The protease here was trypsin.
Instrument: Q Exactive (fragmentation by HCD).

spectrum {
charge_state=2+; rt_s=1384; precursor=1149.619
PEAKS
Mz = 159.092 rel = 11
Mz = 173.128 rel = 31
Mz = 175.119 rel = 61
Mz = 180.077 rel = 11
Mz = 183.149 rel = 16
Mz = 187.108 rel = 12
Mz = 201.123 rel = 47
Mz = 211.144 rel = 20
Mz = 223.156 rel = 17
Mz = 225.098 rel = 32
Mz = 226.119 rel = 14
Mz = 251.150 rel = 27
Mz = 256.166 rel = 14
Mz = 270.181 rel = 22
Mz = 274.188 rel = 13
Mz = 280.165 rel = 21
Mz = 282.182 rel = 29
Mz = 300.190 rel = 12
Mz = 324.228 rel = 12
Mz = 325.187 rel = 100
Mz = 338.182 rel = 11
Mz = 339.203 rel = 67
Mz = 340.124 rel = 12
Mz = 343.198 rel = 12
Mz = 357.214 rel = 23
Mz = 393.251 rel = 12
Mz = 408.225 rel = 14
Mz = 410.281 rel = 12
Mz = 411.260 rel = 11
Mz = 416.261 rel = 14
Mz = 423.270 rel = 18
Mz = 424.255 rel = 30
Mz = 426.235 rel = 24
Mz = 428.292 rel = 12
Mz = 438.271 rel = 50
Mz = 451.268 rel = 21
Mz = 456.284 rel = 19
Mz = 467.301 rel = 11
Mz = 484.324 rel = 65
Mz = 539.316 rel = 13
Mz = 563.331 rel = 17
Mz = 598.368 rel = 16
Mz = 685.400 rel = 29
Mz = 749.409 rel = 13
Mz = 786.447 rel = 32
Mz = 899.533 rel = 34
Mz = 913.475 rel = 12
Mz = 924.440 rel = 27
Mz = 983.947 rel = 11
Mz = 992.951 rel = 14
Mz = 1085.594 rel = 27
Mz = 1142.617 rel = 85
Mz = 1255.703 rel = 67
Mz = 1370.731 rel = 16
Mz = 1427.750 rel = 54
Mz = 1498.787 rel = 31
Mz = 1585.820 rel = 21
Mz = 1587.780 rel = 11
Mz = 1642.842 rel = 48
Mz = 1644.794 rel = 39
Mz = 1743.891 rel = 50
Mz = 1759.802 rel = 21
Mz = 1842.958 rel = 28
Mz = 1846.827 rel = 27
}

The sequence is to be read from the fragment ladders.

The precursor at m/z 1149.619, charge 2+, has a neutral mass of 2297.223 Da.

y series | from C-terminus | start H2O + H+ (19.018):
y1 175.119: +156.101 = R
y2 274.188: +99.069 = V
y4 484.324: +210.136 = possibly L/I + P
y5 598.368: +114.044 = N
y6 685.400: +87.032 = S
y7 786.447: +101.047 = T
y8 899.533: +113.086 = L/I
y? 1085.594: +186.061 = possibly W, or A + D, or E + G
y? 1142.617: +57.023 = G
y? 1255.703: +113.086 = L/I
y? 1370.731: +115.028 = D
y? 1427.750: +57.019 = G
y? 1498.787: +71.037 = A
y? 1585.820: +87.033 = S
y? 1642.842: +57.022 = G
y? 1743.891: +101.049 = T
y? 1842.958: +99.067 = V
Gap from the last y ion to MH+: 455.27 = an unread stretch

Start at 1.007 (a proton) and follow the b series from the N-terminus:
b? 270.181: +269.174 = possibly L/I + R
b? 357.214: +87.033 = S
b? 456.284: +99.070 = V

What the steps support is [gap 269.174]SVVTGSAGDLG[gap 186.061]LTSN[gap 210.136]VR; they leave the rest open. L = Leu or Ile.

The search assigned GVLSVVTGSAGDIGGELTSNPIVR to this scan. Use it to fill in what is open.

Gap 269.174 -> GVL (269.174)
Gap 186.061 -> GE (186.064)
Gap 210.136 -> PI (210.137)
Calculated mass 2297.223 Da; observed 2297.223 Da.

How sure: 99%
Assignments:
* 175.119 = y1
* 274.188 = y2
* 484.324 = y4
* 598.368 = y5
* 685.400 = y6
* 786.447 = y7
* 899.533 = y8
* 1085.594 = y10
* 1142.617 = y11
* 1255.703 = y12
* 1370.731 = y13
* 1427.750 = y14
* 1498.787 = y15
* 1585.820 = y16
* 1642.842 = y17
* 1743.891 = y18
* 1842.958 = y19
* 270.181 = b3
* 357.214 = b4
* 456.284 = b5
* 467.301 = y4-17
* 913.475 = y19-17^2+
* 339.203 = b4-18
* 438.271 = b5-18
* 173.128 = internal LS-28
* 183.149 = internal PI-28
* 187.108 = internal SV
* 201.123 = internal LS
* 211.144 = internal PI
* 282.182 = internal VLS-18
* 300.190 = internal VLS
* 325.187 = internal NPI
* 424.255 = internal NPIV